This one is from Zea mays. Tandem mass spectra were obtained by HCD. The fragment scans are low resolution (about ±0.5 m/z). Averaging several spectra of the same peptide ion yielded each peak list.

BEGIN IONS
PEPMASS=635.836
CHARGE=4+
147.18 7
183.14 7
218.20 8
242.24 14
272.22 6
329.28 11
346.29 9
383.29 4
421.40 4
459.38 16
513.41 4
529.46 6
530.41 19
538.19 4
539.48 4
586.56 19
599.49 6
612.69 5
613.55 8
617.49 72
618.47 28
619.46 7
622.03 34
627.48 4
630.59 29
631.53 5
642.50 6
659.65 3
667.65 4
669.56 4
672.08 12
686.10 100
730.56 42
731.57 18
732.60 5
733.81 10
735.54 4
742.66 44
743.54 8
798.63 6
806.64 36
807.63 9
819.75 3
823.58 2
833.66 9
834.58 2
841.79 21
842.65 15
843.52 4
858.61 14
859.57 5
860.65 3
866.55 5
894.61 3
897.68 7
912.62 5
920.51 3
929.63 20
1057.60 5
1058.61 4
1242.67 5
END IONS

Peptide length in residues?
Residues: 23.

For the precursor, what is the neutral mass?
Neutral mass: 2539.315 Da; formula: (m/z − 1.00728) × 4.

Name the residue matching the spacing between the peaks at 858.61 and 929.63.
The observed gap, 71.02, agrees with the residue mass of alanine (A), 71.04.

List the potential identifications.
KFNDLSTNHNAQLQAQISALQAK, probability 0.99

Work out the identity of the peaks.
686.10 (b12++); 617.49 (y6+); 742.66 (y14++ or b13++); 730.56 (y7+); 806.64 (b14++); 622.03 (b11++); 841.79 (b15++); 929.63 (y9+); 530.41 (y5+); 731.57 (y7+ M+1); 459.38 (y4+); 858.61 (y8+); 329.28 (y3-NH3+); 346.29 (y3+); 218.20 (y2+); 147.18 (y1+); 599.49 (y6-H2O+); 859.57 (y8+ M+1); 912.62 (y9-NH3+); 1242.67 (b11+); 513.41 (y5-NH3+); 920.51 (b8+)

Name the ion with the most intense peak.
m/z 686.10: b12++, the first 12 residues (KFNDLSTNHNAQ), charge 2+.

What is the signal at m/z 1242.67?
That's b11+ at m/z 1242.67, in other words the first 11 residues (KFNDLSTNHNA), charge 1+.